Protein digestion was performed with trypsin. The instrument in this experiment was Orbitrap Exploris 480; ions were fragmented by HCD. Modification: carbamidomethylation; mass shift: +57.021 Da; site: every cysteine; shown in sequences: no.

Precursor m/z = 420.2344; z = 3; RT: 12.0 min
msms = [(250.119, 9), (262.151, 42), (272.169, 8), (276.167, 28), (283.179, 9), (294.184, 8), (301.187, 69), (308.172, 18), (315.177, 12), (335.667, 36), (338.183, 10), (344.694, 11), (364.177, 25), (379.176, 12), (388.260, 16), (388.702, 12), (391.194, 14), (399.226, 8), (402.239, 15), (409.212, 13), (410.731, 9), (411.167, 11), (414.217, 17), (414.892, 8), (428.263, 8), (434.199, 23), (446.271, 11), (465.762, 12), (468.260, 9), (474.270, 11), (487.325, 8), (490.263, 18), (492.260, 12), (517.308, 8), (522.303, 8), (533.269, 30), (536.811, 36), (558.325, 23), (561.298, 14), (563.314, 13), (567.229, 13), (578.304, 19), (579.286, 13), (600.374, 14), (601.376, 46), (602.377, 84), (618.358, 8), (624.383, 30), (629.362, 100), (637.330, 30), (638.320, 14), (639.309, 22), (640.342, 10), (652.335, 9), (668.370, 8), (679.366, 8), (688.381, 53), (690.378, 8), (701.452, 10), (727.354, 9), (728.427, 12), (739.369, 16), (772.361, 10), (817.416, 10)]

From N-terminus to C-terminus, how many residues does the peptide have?
It contains 11 residues.

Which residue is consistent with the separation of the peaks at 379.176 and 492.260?
The residue mass of leucine or isoleucine (L/I) is 113.084, which matches the gap of 113.084.

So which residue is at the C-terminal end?
The residue is arginine (R).

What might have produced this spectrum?
NTLNKPVIM[+15.9949]GR (confident, 99%)

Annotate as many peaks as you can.
379.176 (y3); 492.260 (y4); 688.381 (y6); 344.694 (y6++); 465.762 (y8++); 522.303 (y9++); 668.370 (b6); 315.177 (y3-CH4SO); 428.263 (y4-CH4SO); 624.383 (y6-CH4SO); 301.187 (a3)

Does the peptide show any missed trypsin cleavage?
The peptide contains none.

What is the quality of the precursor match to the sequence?
The expected m/z is 420.2361, making the error -3.9 ppm.